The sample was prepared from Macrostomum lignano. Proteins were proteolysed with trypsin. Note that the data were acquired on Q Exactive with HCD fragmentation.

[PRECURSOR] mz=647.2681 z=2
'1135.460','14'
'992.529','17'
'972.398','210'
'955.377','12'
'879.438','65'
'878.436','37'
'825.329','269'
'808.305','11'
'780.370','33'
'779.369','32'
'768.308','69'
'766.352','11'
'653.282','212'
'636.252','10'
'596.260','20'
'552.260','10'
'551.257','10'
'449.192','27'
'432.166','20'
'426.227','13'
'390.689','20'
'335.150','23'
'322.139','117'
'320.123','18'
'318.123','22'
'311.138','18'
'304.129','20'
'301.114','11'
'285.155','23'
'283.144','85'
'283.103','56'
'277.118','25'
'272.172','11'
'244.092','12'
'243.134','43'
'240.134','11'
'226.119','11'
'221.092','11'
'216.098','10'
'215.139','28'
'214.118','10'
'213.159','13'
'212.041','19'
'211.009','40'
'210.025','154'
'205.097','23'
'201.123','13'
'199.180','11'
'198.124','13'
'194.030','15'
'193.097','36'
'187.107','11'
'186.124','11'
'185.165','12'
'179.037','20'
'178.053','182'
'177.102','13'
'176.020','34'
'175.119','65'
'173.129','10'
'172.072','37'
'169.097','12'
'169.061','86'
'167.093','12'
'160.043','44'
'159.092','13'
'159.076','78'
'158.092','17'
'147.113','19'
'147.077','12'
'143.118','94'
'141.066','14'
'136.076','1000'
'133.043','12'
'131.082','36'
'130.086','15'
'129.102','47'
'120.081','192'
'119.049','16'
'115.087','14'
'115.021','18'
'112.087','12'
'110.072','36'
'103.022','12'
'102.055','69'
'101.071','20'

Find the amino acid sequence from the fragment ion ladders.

A neutral mass of 1292.522 Da follows from the precursor at m/z 647.2681 with charge 2+.

y ions read from the C-terminal end; the starting point is water plus a proton (19.018):
y1 175.119: +156.101 = R
y2 335.150: +160.031 = C(+57.02)
y3 449.192: +114.042 = N
y4 596.260: +147.068 = F
y5 653.282: +57.022 = G
y6 768.308: +115.026 = D
y7 825.329: +57.021 = G
y8 972.398: +147.069 = F
y9 1135.460: +163.062 = Y
Mass difference, last y ion to MH+: 158.07 = possibly A + S, or G + T

For the b series, read from the N-terminus and start from a proton (1.007):
b2 159.076: +158.069 = possibly A + S, or G + T
b3 322.139: +163.063 = Y

From these steps alone: [158.069]YFGDGFNC[Carbamidomethyl]R.

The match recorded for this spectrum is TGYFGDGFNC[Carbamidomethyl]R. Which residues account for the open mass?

Gap 158.069 -> TG (158.069)
Its calculated mass is 1292.524 Da, and the precursor gives 1292.522.

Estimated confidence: confident, 99%
Fragment matches: immonium R-NH3 = 112.09, immonium F = 120.08, a2 = 131.08, immonium C(cam) = 133.04, immonium Y = 136.08, b2-H2O = 141.07, y1-NH3 = 158.09, b2 = 159.08, y1 = 175.12, int(FG-CO) = 177.10, int(GY-CO) = 193.10, int(FG) = 205.10, int(GY) = 221.09, int(YF-CO) = 283.14, b3-H2O = 304.13, int(YF) = 311.14, y2-NH3 = 318.12, int(FGD) = 320.12, b3 = 322.14, y2 = 335.15, y3-NH3 = 432.17, y3 = 449.19, y4 = 596.26, y5-NH3 = 636.25, y5 = 653.28, y6 = 768.31, y7-NH3 = 808.31, y7 = 825.33, y8-NH3 = 955.38, y8 = 972.40, y9 = 1135.46